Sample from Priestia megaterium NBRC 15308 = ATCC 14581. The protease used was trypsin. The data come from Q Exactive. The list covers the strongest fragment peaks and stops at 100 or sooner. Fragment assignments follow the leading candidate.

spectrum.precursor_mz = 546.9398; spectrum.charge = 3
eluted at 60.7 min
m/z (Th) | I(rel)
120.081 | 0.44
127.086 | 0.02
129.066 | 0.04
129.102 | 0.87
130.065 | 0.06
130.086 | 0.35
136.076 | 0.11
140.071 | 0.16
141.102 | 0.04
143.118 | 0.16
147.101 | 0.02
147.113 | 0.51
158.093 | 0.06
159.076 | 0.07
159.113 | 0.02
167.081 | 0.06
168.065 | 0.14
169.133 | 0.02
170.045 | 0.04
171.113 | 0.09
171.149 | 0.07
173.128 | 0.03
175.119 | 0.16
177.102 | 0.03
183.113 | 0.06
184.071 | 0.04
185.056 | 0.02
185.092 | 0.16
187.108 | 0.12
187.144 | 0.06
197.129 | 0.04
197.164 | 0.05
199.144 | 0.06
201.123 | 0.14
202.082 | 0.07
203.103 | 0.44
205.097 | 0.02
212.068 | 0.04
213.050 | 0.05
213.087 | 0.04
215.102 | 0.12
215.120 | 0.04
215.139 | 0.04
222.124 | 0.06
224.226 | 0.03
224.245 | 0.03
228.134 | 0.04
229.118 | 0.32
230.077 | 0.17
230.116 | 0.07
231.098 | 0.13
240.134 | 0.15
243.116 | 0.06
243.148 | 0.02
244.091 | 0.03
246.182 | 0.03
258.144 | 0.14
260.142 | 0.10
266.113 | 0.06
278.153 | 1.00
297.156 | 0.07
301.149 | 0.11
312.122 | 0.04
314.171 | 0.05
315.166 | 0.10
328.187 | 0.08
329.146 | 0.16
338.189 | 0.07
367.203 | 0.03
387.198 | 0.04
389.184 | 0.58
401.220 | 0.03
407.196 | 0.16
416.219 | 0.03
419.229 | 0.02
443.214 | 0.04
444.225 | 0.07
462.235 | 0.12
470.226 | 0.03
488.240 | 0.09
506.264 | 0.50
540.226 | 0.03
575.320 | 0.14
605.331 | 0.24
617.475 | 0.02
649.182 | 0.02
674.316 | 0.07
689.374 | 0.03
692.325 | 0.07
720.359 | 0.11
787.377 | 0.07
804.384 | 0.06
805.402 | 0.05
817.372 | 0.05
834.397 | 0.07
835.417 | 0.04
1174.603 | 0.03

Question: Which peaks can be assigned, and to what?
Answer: y1 (147.113), y2 (278.153), y3 (407.196), y4 (506.264), y5 (605.331), y6 (720.359), y7 (834.397), b2 (231.098), b4 (488.240), b6 (692.325), b7 (805.402), y1-H2O (129.102), y1-NH3 (130.086), y2-H2O (260.142), y3-H2O (389.184), y7-NH3 (817.372), b2-H2O (213.087), b4-H2O (470.226), b6-H2O (674.316), a2 (203.103), GL-CO internal (143.118), GL internal (171.113), VV-CO internal (171.149), FG-CO internal (177.102), DV-CO internal (187.108), VV internal (199.144), VE-CO internal (201.123), ND-CO internal (202.082), FG internal (205.097), DV internal (215.102), LN internal (228.134), VE internal (229.118), ND internal (230.077), EK-H2O internal (240.134), EK internal (258.144), DVV internal (314.171), VVE internal (328.187), NDV internal (329.146), DVVE internal (443.214), KEFG internal (462.235), imm F (120.081)

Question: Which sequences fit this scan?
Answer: {"TEKEFGLNDVVEMK": "high, 99%"}

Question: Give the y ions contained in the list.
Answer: y1, y2, y3, y4, y5, y6 and y7.

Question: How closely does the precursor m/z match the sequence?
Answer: With a calculated m/z of 546.9396, the error comes to +0.3 ppm.

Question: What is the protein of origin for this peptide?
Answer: DUF951 domain-containing protein (BG04_2263, A0A0B6AIG6), residues 2 to 15.